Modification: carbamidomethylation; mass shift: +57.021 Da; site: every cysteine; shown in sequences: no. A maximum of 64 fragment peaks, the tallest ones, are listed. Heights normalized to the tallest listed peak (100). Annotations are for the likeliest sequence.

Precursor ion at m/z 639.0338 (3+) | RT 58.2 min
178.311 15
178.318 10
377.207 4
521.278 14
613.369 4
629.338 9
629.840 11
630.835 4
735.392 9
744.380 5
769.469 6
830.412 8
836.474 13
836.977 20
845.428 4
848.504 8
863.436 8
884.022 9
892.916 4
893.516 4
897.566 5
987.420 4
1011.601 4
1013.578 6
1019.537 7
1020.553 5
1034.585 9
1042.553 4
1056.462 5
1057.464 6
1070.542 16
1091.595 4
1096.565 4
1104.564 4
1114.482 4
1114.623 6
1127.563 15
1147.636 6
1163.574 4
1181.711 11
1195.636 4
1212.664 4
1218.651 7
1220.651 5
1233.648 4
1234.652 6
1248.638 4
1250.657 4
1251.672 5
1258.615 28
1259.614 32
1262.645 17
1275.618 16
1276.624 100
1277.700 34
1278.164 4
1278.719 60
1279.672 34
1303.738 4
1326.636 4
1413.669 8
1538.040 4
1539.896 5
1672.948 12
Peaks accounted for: 377.207 z3 +RAF | 735.392 z7 | 1019.537 z10 +GVQ | 1147.636 z11 +K | 1303.738 z12 +R | 836.474 z16^2 | 613.369 c6 | 769.469 c7 +R | 897.566 c8 +K | 1181.711 c11 +GVQ | 1539.896 c15 | 848.504 c16^2 +R | 884.022 c17^2 +A | 1020.553 z10+H | 1672.948 z16+H | 836.977 z16^2 isotope
Possible peptides:
1. NLGPITRKGVQATVSRAF, 0.90
Mods: none
Elemental formula: C84H143N27O24
Calculated monoisotopic mass: 1914.0799 Da
Intensity explained: 18%
Precursor neutral mass: 1914.080 Da
Residues whose order the peaks leave open: N1-L2, G3-T6, G9-Q11, A12-S15

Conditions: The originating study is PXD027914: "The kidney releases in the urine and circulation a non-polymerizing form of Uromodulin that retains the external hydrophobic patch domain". The analysed material came from Homo sapiens. Cleaved with chymotrypsin. Which fragmentation method? EThcD.